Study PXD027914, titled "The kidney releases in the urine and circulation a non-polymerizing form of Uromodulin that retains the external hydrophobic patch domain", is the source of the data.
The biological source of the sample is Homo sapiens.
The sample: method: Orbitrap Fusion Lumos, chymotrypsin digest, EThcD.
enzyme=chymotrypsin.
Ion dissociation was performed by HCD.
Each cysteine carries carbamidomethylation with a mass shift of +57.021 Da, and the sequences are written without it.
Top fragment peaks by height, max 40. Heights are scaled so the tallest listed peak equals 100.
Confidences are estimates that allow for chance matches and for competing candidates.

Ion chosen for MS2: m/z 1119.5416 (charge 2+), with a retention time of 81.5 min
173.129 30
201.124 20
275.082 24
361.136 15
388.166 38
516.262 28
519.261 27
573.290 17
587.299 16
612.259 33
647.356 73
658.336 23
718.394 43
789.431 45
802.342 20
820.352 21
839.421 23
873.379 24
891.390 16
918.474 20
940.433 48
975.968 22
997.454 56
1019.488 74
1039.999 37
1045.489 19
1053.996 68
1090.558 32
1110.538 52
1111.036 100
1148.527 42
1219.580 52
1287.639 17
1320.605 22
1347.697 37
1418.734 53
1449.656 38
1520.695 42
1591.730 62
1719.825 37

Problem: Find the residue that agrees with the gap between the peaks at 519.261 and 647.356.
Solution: Between the peaks lies a gap of 128.095, matching lysine (K), for which the residue mass is 128.095.

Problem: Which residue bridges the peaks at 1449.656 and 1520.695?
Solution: Observed 71.039, residue mass 71.037, matched to alanine (A).

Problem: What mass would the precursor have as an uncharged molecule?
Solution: 2237.069 Da, where the mass equals 2 times (m/z − 1.00728).

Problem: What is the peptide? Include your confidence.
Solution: TVSGTDCVAKEATEAAKCNLL, 99%

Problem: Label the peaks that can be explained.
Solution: 519.261 y4; 647.356 y5; 718.394 y6; 789.431 y7; 918.474 y8; 1090.558 y10; 1347.697 y12; 1418.734 y13; 839.421 y15++; 975.968 y18++; 201.124 b2; 820.352 b8; 891.390 b9; 1019.488 b10; 1148.527 b11; 1320.605 b13; 1449.656 b14; 1520.695 b15; 1591.730 b16; 1719.825 b17; 940.433 b18++; 997.454 b19++; 1053.996 b20++; 802.342 b8-H2O; 873.379 b9-H2O; 1045.489 b20-NH3++; 173.129 a2; 1110.538 parent-H2O++; 1111.036 parent-NH3++; 275.082 internal CN; 361.136 internal SGTD; 388.166 internal CNL; 516.262 internal KCNL

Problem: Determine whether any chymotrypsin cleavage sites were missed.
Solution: Yes, 1; the enzyme did not cut after L20.

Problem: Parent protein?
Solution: Alpha-2-HS-glycoprotein (AHSG, P02765), residues 202 to 222.